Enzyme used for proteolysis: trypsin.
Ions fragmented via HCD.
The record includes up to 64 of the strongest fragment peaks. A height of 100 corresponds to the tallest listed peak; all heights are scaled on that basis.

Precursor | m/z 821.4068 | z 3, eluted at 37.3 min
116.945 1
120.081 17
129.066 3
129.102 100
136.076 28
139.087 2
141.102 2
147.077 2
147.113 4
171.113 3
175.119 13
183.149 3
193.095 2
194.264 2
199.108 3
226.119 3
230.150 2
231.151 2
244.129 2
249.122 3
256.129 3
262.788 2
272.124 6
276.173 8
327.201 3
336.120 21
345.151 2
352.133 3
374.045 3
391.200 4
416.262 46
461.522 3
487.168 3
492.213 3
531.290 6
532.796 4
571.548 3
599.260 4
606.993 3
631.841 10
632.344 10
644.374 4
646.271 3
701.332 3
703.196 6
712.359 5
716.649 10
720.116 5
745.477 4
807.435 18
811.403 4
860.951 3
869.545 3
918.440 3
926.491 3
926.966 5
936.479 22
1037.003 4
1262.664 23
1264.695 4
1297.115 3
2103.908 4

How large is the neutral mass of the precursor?
(m/z − 1.00728) × 3 = 2461.199 Da.

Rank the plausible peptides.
{"FKDGYMVSSGQPTKEYIDAAVR": "confident"}

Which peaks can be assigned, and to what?
416.26 (y4), 136.08 (immonium Y), 1262.66 (y11), 936.48 (y8), 336.12 (DGY internal), 807.44 (y7), 120.08 (immonium F), 175.12 (y1), 632.34 (y11 2+ 13C), 631.84 (y11 2+), 276.17 (b2), 531.29 (y5), 532.80 (y9 2+), 811.40 (y15 2+), 644.37 (y6), 391.20 (b3), 327.20 (PTK internal), 352.13 (GYM internal), 860.95 (y16 2+), 226.12 (QP internal), 199.11 (PT internal), 171.11 (AV internal), 244.13 (KD internal), 230.15 (TK internal)

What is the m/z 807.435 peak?
m/z: 807.435 | Ion: y7 | Description: the last 7 residues (YIDAAVR), charge 1+